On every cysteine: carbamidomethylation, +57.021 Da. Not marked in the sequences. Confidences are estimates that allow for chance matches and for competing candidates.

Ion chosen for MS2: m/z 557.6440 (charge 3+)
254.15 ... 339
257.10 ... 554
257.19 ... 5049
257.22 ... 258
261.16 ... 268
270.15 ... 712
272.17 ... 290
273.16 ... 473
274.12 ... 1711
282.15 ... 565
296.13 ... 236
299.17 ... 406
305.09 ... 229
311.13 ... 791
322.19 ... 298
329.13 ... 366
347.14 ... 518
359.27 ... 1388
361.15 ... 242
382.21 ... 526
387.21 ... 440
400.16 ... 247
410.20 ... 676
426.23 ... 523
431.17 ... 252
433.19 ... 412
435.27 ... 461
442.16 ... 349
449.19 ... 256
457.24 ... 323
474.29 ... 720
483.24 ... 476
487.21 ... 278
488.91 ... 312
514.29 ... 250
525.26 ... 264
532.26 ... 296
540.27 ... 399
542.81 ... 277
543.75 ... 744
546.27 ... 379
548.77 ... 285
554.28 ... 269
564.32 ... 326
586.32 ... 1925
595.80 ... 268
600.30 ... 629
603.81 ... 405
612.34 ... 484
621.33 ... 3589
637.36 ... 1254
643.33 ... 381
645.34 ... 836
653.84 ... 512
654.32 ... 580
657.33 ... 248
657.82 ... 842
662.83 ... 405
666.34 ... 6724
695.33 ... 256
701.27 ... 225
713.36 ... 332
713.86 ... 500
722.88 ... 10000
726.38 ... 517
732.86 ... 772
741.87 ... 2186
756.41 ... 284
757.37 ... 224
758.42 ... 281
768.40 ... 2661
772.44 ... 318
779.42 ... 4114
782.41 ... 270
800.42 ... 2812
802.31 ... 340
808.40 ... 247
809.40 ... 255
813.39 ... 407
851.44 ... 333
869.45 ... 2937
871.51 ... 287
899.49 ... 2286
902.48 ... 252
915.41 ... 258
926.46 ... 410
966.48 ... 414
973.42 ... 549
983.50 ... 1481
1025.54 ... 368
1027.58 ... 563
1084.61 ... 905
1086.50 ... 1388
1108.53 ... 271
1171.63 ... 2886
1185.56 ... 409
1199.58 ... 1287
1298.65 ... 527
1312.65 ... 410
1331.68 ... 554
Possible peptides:
1. LLLCSGKVYYDLVK: near certain, 99%
Mods: only the fixed ones; Elemental formula: C78H127N17O21S; Monoisotopic mass: 1669.9113 Da; Error: -0.7 ppm; Bonds covered: 11 of 13; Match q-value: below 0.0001; Residues the ladder does not order: L12-K14
Identified fragments:
274.12: internal-LC
305.09: internal-CSG
359.27: y3
361.15: internal-LCS
387.21: internal-LLC
442.16: internal-YYD
474.29: y4
514.29: y8++
542.81: y9++
586.32: y10++
637.36: y5
657.33: y11-H2O++
657.82: y11-NH3++
666.34: y11++
722.88: y12++
772.44: b7
779.42: y13++
782.41: y6-H2O
800.42: y6
871.51: b8
899.49: y7
1027.58: y8
1084.61: y9
1171.63: y10
1312.65: b11
1331.68: y11
Looks chimeric with: MNTFGELFR (2+), giving y2 322.19, b3 347.14, y3 435.27, y4 564.32, y5 621.33, y6 768.40, y7 869.45, y8 983.50

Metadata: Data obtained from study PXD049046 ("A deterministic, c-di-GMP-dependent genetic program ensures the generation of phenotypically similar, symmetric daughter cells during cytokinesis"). Material from Myxococcus xanthus was analysed. Recorded for this sample: material: cells; treatment: biotin 100 µM and cephalexin 35 µg/ml; time: 4 h; medium: 1% CTT liquid medium; extract: streptavidin enrichment of biotinylated proteins, on-bead tryptic digest. Digestion of the proteins employed trypsin. For these measurements the instrument was Orbitrap Exploris 480 and fragmentation was done by HCD.